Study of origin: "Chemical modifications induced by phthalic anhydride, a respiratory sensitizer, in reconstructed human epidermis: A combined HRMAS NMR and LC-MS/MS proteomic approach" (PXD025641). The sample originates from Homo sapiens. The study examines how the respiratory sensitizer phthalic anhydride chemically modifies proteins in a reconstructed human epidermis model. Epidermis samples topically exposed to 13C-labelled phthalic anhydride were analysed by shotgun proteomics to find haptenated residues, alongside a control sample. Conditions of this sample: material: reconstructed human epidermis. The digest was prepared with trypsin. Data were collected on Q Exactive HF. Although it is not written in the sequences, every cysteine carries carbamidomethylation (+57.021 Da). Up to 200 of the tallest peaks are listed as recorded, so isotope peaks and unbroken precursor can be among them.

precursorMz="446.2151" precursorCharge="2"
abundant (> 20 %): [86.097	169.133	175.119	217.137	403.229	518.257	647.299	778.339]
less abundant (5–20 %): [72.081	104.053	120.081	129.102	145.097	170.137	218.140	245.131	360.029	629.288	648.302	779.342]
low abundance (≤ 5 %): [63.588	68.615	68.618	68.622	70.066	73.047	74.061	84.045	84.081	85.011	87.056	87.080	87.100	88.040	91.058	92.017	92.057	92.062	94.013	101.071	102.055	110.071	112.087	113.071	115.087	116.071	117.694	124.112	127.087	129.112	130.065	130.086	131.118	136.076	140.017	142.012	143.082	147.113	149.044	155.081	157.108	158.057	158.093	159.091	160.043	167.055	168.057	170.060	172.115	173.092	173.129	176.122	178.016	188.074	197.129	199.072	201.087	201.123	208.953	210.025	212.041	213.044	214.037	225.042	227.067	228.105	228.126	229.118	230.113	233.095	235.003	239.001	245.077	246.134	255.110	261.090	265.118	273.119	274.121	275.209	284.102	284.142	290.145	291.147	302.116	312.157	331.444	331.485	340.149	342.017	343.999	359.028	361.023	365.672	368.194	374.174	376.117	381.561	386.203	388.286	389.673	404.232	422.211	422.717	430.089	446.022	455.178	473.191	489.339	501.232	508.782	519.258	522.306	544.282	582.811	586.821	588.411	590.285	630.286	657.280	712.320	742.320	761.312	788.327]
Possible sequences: {"LMEDLDR": "99%"}
Modifications: none
Explained intensity: 68%
Protein: Protein S100-A6 (S100A6, P06703)
Taxon: Homo sapiens
Measured neutral mass: 890.416 Da
Residues whose order the peaks leave open: none
Peak annotations: 84.045 = imm. E-H2O, 86.097 = imm. L/I, 87.100 = imm. L/I isotope, 88.040 = imm. D, 102.055 = imm. E, 104.053 = imm. M, 112.087 = imm. R-NH3, 129.112 = imm. R, 157.108 = y1-H2O, 158.093 = y1-NH3, 175.119 = y1, 176.122 = y1 isotope, 201.123 = internal-DL-CO, 217.137 = a2, 218.140 = a2 isotope, 227.067 = internal-ED-H2O, 229.118 = internal-DL, 233.095 = internal-ME-CO, 245.077 = internal-ED, 245.131 = b2, 246.134 = b2 isotope, 261.090 = internal-ME, 273.119 = y2-NH3, 274.121 = y2-NH3 isotope, 290.145 = y2, 291.147 = y2 isotope, 374.174 = b3, 376.117 = internal-MED, 386.203 = y3-NH3, 389.673 = y6 2+, 403.229 = y3, 404.232 = y3 isotope, 501.232 = y4-NH3, 518.257 = y4, 519.258 = y4 isotope, 629.288 = y5-H2O, 630.286 = y5-H2O isotope, 647.299 = y5, 648.302 = y5 isotope, 761.312 = y6-NH3, 778.339 = y6, 779.342 = y6 isotope